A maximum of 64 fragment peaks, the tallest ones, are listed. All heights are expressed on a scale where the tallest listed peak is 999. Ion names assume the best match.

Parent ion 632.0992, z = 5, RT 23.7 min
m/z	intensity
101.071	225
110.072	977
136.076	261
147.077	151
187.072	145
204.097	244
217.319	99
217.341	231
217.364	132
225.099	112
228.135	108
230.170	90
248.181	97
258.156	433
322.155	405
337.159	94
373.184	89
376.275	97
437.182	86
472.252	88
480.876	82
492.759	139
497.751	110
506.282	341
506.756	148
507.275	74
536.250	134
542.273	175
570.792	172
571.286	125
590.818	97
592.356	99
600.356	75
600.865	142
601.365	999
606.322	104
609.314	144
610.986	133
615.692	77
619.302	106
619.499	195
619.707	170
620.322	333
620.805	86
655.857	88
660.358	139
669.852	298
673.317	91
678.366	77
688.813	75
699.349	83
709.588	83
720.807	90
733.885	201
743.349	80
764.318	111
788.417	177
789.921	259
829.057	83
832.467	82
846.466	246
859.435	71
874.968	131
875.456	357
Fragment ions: 322.155 = y2 | 437.182 = y3 | 536.250 = y4 | 673.317 = y5 | 337.159 = y5^2 | 720.807 = y11^2 | 480.876 = y11^3 | 764.318 = y12^2 | 506.282 = b2 | 660.358 = b4 | 788.417 = b5 | 875.456 = b6 | 506.756 = b7^2 | 542.273 = b8^2 | 570.792 = b9^2 | 620.322 = b10^2 | 669.852 = b11^2 | 733.885 = b12^2 | 699.349 = b17^3 | 258.156 = y2-CH4SO | 373.184 = y3-CH4SO | 472.252 = y4-CH4SO | 609.314 = y5-CH4SO | 688.813 = y11-CH4SO^2 | 497.751 = b7-H2O^2 | 619.302 = precursor-CH4SO^5 | 225.099 = internal SH | 228.135 = internal VQ | 101.071 = Imm-Q | 110.072 = Imm-H | 136.076 = Imm-Y | 230.170 = tag ion | 619.499 = precursor-CH4SO^5 iso1
Rank 1: [TMT6plex]-FEPGQSHAGVVQYSHNQMQEHVDM[Oxidation]R (99%)
Calculated monoisotopic mass: 3155.4504 Da; Intensity explained: 58%; Cleavages seen: 17 of 24; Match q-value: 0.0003; Neutral mass: 3155.460 Da; Residues the ladder does not order: F1-E2, P3-G4, H15-Q17, M18-E20, M24-R25

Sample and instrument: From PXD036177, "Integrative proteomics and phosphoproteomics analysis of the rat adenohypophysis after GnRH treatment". Species of origin: Rattus norvegicus. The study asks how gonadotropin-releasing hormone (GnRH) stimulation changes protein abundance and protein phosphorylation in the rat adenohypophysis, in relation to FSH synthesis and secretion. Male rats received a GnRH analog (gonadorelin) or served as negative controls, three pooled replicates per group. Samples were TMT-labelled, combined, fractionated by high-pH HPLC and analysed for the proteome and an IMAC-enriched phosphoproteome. Conditions of this sample: material: adenohypophysis; multiplexed conditions: negative control and GnRH (gonadorelin) treated. Peptides were produced with trypsin as the protease. Note that the data were acquired on Q Exactive HF with HCD fragmentation.